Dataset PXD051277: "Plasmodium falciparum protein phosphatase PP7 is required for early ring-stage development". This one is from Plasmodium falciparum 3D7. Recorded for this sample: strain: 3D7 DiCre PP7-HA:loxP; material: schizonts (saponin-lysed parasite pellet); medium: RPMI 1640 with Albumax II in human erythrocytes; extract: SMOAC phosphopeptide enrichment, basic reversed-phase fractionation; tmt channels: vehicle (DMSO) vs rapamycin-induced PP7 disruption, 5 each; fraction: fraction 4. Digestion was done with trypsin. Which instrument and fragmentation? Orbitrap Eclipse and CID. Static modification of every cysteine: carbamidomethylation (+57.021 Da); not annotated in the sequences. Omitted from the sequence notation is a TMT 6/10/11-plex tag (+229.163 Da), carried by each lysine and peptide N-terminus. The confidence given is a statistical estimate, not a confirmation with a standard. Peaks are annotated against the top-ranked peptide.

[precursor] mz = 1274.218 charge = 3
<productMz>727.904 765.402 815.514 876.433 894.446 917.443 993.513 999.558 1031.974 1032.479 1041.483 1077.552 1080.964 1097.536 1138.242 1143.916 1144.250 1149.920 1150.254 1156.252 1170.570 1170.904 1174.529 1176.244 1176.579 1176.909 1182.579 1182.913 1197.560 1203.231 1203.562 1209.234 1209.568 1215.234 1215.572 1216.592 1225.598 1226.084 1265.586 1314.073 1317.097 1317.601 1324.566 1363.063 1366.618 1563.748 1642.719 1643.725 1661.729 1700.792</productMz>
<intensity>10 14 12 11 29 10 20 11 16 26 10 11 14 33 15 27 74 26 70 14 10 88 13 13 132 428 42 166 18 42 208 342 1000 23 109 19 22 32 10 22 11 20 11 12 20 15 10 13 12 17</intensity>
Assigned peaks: 765.402 y4+ | 894.446 y5+ +E | 993.513 y6+ +V | 1174.529 y7+ +T[Phospho] | 815.514 b3+ +NKN | 1097.536 b5+ +S[Phospho]D | 727.904 b6++ +K | 1080.964 b11++ | 876.433 y5-H2O+ | 1642.719 y11-H2O+ | 999.558 b5-H3PO4+ | 917.443 b9-H3PO4++ | 1031.974 b11-H3PO4++ | 1032.479 b11-H3PO4++ isotope | 1643.725 y11-H2O+ isotope
Proposed peptide: NKNS[Phospho]DKS[Phospho]ET[Phospho]NDEEEVT[Phospho]VEMEEK
Estimated probability: 90%
Theoretical neutral mass: 3819.6301 Da | Matched intensity: 7% | Cleavages seen: 8 of 21 | Source protein: Uncharacterized protein (PF3D7_0822900, Q8IB63) | Location: 215-236 | Protein's organism: Plasmodium falciparum